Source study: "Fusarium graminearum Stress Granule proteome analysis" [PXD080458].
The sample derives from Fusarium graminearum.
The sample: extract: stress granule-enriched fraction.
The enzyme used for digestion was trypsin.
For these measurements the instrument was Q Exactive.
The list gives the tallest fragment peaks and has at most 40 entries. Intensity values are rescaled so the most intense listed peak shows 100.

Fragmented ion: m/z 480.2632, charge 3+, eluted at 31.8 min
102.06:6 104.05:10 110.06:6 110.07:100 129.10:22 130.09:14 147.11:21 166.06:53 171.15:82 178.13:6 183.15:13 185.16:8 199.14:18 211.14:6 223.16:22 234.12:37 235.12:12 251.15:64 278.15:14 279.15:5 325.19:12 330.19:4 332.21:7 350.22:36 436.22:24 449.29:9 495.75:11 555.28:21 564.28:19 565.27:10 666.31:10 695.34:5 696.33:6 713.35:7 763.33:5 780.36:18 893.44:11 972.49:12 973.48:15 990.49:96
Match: VVIHPLNTESAMK (confident)
Modifications: none
Formula: C63H107N17O19S
Precursor error: +1.9 ppm
Explained intensity: 81%
Protein match: Large ribosomal subunit protein uL23 N-terminal domain-containing protein (FUG_LOCUS477654, A0A2H3HCM2)
Protein positions: 70-82
Explained peaks: 110.07 [imm H] | 990.49 [y9] | 171.15 [a2] | 251.15 [int(IH)] | 350.22 [int(VIH)] | 436.22 [y4] | 223.16 [int(IH-CO)] | 129.10 [y1-H2O] | 147.11 [y1] | 555.28 [y10-H2O++] | 564.28 [y10++] | 199.14 [b2] | 780.36 [y7] | 130.09 [y1-NH3] | 278.15 [y2] | 183.15 [int(PL-CO)] | 972.49 [y9-H2O] | 325.19 [int(PLN)] | 235.12 [int(HP)] | 495.75 [y9++] | 893.44 [y8] | 565.27 [y5] | 104.05 [imm M] | 666.31 [y6] | 449.29 [b4] | 102.06 [imm E] | 211.14 [int(PL)] | 763.33 [y7-NH3]